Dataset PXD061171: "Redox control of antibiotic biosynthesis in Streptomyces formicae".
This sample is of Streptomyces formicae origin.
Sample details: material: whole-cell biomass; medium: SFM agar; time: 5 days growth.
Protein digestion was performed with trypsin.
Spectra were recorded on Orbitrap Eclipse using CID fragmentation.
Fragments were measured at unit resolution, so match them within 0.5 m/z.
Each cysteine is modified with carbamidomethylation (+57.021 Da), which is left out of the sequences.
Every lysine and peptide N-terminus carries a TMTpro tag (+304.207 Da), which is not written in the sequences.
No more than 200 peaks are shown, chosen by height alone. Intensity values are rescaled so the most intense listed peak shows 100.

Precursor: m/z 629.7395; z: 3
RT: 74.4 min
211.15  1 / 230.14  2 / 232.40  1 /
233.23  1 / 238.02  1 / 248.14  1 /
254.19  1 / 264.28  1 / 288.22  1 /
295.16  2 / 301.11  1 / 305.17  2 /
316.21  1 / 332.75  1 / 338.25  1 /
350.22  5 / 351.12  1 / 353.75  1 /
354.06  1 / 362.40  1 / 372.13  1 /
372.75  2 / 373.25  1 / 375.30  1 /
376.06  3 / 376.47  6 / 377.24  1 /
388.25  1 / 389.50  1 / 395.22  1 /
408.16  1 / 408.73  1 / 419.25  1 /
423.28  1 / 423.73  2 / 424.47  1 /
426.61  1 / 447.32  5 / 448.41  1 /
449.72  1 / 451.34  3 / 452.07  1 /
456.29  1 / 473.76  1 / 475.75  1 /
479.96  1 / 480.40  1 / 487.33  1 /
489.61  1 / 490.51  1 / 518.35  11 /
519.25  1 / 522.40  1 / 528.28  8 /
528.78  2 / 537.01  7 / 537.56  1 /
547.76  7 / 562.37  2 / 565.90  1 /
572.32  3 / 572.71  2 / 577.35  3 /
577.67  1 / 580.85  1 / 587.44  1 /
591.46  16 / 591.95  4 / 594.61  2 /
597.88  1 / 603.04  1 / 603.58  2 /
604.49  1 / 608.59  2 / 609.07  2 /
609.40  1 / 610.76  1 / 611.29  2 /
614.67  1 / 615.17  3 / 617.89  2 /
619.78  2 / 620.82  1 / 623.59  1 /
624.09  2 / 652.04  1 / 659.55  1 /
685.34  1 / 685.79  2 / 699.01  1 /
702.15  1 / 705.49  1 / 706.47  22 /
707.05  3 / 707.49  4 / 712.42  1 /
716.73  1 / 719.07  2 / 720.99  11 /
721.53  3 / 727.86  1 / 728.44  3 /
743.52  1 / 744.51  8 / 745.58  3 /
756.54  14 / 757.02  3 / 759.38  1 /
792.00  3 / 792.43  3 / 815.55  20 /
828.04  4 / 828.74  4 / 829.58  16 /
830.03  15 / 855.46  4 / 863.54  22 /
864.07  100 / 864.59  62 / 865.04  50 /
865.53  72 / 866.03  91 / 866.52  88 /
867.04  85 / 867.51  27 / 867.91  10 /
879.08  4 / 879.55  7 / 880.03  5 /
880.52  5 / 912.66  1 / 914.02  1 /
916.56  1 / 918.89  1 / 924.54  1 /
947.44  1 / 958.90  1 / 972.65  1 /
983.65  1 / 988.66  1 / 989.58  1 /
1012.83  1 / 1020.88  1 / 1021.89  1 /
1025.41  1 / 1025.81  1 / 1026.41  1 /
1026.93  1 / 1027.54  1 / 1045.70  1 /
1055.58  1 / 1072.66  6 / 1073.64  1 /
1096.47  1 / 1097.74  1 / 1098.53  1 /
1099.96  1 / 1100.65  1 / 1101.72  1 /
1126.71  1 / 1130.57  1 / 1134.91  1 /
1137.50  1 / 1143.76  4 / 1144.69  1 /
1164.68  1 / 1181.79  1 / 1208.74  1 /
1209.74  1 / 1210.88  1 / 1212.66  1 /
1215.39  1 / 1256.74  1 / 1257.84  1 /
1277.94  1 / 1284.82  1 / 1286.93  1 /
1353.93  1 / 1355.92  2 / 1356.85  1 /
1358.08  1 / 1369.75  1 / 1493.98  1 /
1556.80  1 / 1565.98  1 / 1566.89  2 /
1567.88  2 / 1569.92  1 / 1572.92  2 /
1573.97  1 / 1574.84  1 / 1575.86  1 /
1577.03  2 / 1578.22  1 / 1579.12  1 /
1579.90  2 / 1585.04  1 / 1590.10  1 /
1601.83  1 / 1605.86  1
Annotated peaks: y1 +K (451.34), y4 +PSA (706.47), y7 +PIR (1072.66), y7^2 (537.01), y8 +A (1143.76), y8^2 (572.32), y11^2 +ALL (720.99), y12^2 +A (756.54), b2 +AA (447.32), b3 +A (518.35), b5 +LL (744.51), b6 +A (815.55), b9^2 or y3-H2O (591.46), b2 isotope (448.41), b3 isotope (519.25), b5 isotope (745.58), y7 isotope (1073.64), y8 isotope (1144.69)
Ranked matches: {"AAALLAPIRPSAK": "90%"}
PTMs: only the fixed ones | Chemical formula: C74[13C]14H153N19[15N]4O21 | Monoisotopic mass: 1886.1962 Da | Precursor error: +0.2 ppm | Cleavages seen: 7 of 12 | Protein: TraD/TraG TraM recognition site domain-containing protein (KY5_3841, A0A291QAX2) | Protein's organism: Streptomyces formicae